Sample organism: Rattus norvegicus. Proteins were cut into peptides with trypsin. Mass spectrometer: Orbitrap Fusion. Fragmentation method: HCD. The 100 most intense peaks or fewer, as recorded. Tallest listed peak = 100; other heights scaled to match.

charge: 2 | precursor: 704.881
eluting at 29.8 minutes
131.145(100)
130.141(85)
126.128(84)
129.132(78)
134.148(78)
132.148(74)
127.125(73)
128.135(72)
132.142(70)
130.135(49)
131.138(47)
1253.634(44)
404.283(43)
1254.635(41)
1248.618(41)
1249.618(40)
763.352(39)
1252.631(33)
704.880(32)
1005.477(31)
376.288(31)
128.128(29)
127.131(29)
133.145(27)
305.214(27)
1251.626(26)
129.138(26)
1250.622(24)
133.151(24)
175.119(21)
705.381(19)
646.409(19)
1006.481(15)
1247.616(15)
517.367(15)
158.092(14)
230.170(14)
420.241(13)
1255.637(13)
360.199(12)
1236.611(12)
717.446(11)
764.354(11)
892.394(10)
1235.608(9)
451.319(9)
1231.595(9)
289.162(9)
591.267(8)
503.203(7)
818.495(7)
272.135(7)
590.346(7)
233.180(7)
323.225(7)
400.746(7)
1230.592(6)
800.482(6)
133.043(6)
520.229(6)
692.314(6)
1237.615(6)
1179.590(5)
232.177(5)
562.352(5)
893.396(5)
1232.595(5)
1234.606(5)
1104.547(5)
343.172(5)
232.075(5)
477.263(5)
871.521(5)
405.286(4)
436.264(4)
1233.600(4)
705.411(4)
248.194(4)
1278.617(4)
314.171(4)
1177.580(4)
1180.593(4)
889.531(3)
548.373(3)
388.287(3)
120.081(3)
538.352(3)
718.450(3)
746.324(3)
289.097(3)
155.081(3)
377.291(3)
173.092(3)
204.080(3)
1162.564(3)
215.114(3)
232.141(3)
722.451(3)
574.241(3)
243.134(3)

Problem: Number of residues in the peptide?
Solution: Residues: 11.

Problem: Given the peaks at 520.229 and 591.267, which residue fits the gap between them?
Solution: The distance between the peaks is 71.038, which fits the residue mass of alanine (A), 71.037.

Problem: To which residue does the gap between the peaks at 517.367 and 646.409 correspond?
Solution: With a residue mass of 129.043, glutamate (E) matches the gap of 129.042.

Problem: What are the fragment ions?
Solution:
175.119 y1
232.141 y2
289.162 y3
360.199 y4
520.229 y5
591.267 y6
692.314 y7
763.352 y8
892.394 y9
1005.477 y10
404.283 b1
517.367 b2
646.409 b3
717.446 b4
818.495 b5
889.531 b6
158.092 y1-NH3
215.114 y2-NH3
272.135 y3-NH3
343.172 y4-NH3
503.203 y5-NH3
574.241 y6-NH3
746.324 y8-NH3
800.482 b5-H2O
871.521 b6-H2O
376.288 a1
704.880 precursor(2+)
155.081 int(AT-H2O)
173.092 int(AT)
204.080 int(AC[Carbamidomethyl]-CO)
232.075 int(AC[Carbamidomethyl])
243.134 int(LE)
289.097 int(C[Carbamidomethyl]AG)
314.171 int(LEA)
133.043 Imm-C(cam)
305.214 cleaved tag
126.128 reporter
127.125 reporter
127.131 reporter
128.128 reporter
128.135 reporter
129.132 reporter
129.138 reporter
130.135 reporter
130.141 reporter
131.138 reporter
131.145 reporter
132.142 reporter
132.148 reporter
133.145 reporter
133.151 reporter
134.148 reporter
377.291 a1 iso1
405.286 b1 iso1
705.381 precursor(2+) iso1
718.450 b4 iso1
764.354 y8 iso1
893.396 y9 iso1
1006.481 y10 iso1

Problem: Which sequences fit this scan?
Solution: [TMTpro]-VLEATAC[Carbamidomethyl]AGGR
Probability: 0.99

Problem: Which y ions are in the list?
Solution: y1, y2, y3, y4, y5, y6, y7, y8, y9 and y10.

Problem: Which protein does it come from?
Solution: Polyamine oxidase (Paox, A0A8I6AEP5), residues 96 to 106.

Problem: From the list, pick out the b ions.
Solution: b1, b2, b3, b4, b5 and b6.